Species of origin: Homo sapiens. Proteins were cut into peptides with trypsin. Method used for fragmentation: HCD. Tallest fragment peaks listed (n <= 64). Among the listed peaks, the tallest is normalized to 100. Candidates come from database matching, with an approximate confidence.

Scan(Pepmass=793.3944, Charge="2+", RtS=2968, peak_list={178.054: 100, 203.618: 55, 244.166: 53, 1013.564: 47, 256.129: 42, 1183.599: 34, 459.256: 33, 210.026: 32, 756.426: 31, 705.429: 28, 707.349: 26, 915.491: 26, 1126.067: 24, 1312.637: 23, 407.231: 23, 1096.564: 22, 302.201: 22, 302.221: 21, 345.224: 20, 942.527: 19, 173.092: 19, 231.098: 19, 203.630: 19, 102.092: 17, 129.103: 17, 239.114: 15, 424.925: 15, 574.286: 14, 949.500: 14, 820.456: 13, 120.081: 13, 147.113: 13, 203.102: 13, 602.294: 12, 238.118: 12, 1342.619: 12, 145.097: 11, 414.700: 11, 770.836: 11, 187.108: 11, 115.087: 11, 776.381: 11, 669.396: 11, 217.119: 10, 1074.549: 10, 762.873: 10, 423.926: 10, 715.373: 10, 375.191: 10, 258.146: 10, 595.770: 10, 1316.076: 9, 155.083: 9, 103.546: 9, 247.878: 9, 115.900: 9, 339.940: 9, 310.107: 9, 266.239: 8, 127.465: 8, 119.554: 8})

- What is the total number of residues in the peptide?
  Residue count: 14.

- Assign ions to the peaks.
  147.11: y1
244.17: y2
407.23: y3
705.43: y6
820.46: y7
949.50: y8
1096.56: y9
1183.60: y10
1312.64: y11
707.35: y12++
173.09: b2
1342.62: b12
129.10: y1-H2O
155.08: b2-H2O
256.13: b3-H2O
145.10: a2
120.08: immonium F

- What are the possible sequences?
  * ATTESFEDGLKYPK (0.99)